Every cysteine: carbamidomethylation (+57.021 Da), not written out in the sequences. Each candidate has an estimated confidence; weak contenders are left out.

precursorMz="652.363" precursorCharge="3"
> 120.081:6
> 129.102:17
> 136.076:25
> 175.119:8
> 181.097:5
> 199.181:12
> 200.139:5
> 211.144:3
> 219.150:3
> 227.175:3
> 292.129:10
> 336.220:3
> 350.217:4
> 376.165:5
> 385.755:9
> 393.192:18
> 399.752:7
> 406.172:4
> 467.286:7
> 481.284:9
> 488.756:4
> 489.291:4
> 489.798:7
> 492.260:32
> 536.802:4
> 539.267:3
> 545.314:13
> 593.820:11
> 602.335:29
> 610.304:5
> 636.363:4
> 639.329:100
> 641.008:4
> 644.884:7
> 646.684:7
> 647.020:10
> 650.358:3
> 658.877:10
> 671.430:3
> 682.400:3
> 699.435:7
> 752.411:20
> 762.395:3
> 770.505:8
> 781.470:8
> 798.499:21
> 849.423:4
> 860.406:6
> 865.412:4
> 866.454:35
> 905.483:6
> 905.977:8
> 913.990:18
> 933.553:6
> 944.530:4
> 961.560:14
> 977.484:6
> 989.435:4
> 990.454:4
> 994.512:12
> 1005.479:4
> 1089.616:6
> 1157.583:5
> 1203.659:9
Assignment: KGFRPLVYQNIFVSMR
Confidence in the match: almost certain, 99%
Lower-ranked matches: none found
Modifications: none
Chemical formula: C91H143N25O21S
Matched intensity: 80%
Bond coverage: 11 of 15
Protein: Guanine nucleotide-binding protein subunit alpha-15 (GNA15, P30679)
Residues the ladder does not order: G2-R4, P5-L6, S14-M15
Peak labels: 175.119 (y1); 393.192 (y3); 492.260 (y4); 639.329 (y5); 752.411 (y6); 866.454 (y7); 994.512 (y8); 1157.583 (y9); 913.990 (y15++); 489.291 (b4); 699.435 (b6); 350.217 (b6++); 798.499 (b7); 399.752 (b7++); 961.560 (b8); 481.284 (b8++); 1089.616 (b9); 545.314 (b9++); 1203.659 (b10); 602.335 (b10++); 658.877 (b11++); 376.165 (y3-NH3); 849.423 (y7-NH3); 977.484 (y8-NH3); 488.756 (y8-H2O++); 905.483 (y15-NH3++); 682.400 (b6-NH3); 781.470 (b7-NH3); 944.530 (b8-NH3); 536.802 (b9-NH3++); 593.820 (b10-NH3++); 650.358 (b11-NH3++); 671.430 (a6); 770.505 (a7); 646.684 (parent-NH3+++); 211.144 (internal-PL); 292.129 (internal-YQ); 406.172 (internal-YQN); 120.081 (F immonium); 136.076 (Y immonium); 647.020 (parent-NH3+++ isotope); 905.977 (y15-NH3++ isotope)

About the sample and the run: The sample was obtained from Homo sapiens. The protein sample was treated with trypsin for digestion. Fragmentation mode: HCD.